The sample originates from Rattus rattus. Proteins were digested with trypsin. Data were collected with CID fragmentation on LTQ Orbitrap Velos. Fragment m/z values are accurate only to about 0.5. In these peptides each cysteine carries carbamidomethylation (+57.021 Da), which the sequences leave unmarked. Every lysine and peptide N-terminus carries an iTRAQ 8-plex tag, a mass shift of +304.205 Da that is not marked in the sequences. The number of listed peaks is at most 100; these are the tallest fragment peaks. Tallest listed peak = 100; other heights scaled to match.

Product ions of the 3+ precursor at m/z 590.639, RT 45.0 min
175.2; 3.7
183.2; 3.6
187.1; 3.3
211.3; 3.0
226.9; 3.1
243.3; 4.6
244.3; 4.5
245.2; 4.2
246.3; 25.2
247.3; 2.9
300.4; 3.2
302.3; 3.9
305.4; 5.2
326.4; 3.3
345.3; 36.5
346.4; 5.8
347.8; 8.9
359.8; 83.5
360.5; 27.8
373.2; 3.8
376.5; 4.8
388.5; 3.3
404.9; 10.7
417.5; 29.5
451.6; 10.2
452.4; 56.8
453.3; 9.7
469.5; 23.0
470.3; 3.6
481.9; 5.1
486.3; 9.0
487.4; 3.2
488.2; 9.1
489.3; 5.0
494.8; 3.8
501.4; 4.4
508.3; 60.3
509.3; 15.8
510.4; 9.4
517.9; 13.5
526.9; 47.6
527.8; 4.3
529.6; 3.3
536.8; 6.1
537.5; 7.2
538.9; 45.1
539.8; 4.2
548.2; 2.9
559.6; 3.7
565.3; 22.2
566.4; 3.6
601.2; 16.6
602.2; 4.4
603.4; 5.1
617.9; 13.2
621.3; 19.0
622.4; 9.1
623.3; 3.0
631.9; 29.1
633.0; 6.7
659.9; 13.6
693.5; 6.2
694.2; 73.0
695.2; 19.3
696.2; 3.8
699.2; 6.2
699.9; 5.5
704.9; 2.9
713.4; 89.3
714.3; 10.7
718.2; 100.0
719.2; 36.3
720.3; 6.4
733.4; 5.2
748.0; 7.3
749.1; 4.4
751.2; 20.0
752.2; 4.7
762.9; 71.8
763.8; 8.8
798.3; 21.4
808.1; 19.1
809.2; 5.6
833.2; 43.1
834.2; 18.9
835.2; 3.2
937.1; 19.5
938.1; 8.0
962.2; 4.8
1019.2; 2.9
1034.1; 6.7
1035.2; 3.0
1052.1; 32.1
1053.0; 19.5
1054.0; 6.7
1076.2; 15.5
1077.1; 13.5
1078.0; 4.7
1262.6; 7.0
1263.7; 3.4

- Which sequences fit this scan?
  M[Oxidation]LEGGEDPLYVAR - 0.99

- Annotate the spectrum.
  [(345.3, "y3"), (359.8, "y6(2+)"), (417.5, "y7(2+)"), (469.5, "b6(2+)"), (508.3, "y4"), (509.3, "y4 13C"), (517.9, "b7-18(2+)"), (526.9, "b7(2+)"), (538.9, "y10(2+)"), (565.3, "b2"), (566.4, "b2 13C"), (621.3, "y5"), (622.4, "y5 13C"), (631.9, "b9(2+)"), (659.9, "y12(2+)"), (694.2, "b3"), (695.2, "b3 13C"), (713.4, "b10(2+)"), (718.2, "y6"), (719.2, "y6 13C"), (751.2, "b4"), (752.2, "b4 13C"), (762.9, "b11(2+)"), (798.3, "b12(2+)"), (808.1, "b5"), (809.2, "b5 13C"), (833.2, "y7"), (834.2, "y7 13C"), (1076.2, "y10"), (1262.6, "b9"), (1263.7, "b9 13C")]

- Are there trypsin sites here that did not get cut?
  It has none.

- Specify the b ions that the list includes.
  b2, b3, b4, b5, b6, b7, b9, b10, b11 and b12.

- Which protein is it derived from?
  ATPase WRNIP1 (Wrnip1, Q8CG07, Rattus norvegicus), residues 520 to 532.

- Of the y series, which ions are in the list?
  y3, y4, y5, y6, y7, y10 and y12.